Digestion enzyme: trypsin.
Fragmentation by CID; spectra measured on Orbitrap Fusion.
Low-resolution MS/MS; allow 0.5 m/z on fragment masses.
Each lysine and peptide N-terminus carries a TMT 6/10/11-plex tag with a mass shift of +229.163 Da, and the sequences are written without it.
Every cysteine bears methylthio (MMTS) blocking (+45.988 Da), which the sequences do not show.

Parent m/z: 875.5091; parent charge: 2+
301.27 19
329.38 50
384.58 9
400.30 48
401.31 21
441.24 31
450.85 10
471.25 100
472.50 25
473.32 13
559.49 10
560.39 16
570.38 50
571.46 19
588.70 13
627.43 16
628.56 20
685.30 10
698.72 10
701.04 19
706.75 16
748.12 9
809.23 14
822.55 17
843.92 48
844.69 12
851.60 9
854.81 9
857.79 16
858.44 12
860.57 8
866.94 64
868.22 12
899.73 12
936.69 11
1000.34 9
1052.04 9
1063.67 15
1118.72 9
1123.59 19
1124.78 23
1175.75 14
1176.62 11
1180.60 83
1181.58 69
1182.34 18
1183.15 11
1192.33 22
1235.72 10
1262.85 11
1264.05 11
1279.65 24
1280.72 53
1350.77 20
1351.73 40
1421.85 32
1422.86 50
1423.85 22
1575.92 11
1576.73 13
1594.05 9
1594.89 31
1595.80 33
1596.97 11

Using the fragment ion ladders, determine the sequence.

Since the precursor at m/z 875.5091 has charge 2+, its neutral mass is 1749.004 Da.

y-ion ladder, read starting at the C-terminus, from H2O plus a proton (19.018):
y? 401.31: +382.29 = an unread stretch
y? 851.60: +450.29 = an unread stretch
y? 1123.59: +271.99 = an unread stretch
y? 1180.60: +57.01 = G
y? 1279.65: +99.05 = V
y? 1350.77: +71.12 = A
y? 1421.85: +71.08 = A
Gap from the last y ion to MH+: 328.16 = V with the terminal +229.16

b series, read from the N-terminus, beginning at a proton (1.007):
b1 329.38: +328.37 = V with the terminal +229.16
b2 400.30: +70.92 = A
b3 471.25: +70.95 = A
b4 570.38: +99.13 = V
b5 627.43: +57.05 = G
b? 1175.75: +548.32 = an unread stretch
b? 1262.85: +87.10 = S
b? 1575.92: +313.07 = an unread stretch
Beyond the last b ion, up to the whole peptide (MH+, less water): 156.08 = R

Across the two ladders, b 1175.75 to the complement of y 851.60: 276.33 = a gap that may be E + F, or E + M(+15.99), or L/I + Y (this step gives no order)
Across the two ladders, b 1262.85 to the complement of y 401.31: 86.86 = S
Across the two ladders, b 1575.92 to the complement of y 401.31: 226.21 = a gap that may be E + P, or L/I + L/I (this step gives no order)

Sequence with mass gaps: VAAVG[271.99][276.33]SS[226.21]R.

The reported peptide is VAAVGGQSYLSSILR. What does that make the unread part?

271.99 = GQS (calculated 272.112)
276.33 = YL (calculated 276.147)
226.21 = IL (calculated 226.168)
Whole peptide: calculated 1748.999 Da, measured 1749.004.

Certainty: 0.99
Peaks accounted for: 301.27 -> a1+, 329.38 -> b1+, 400.30 -> b2+, 401.31 -> y3+, 471.25 -> b3+, 570.38 -> b4+, 571.46 -> b4+ M+1, 627.43 -> b5+, 851.60 -> y7+, 866.94 -> p-H2O++, 1123.59 -> y10+, 1175.75 -> b10+, 1176.62 -> b10+ M+1, 1180.60 -> y11+, 1181.58 -> y11+ M+1, 1262.85 -> b11+, 1264.05 -> b11+ M+1, 1279.65 -> y12+, 1350.77 -> y13+, 1421.85 -> y14+, 1575.92 -> b14+, 1576.73 -> b14+ M+1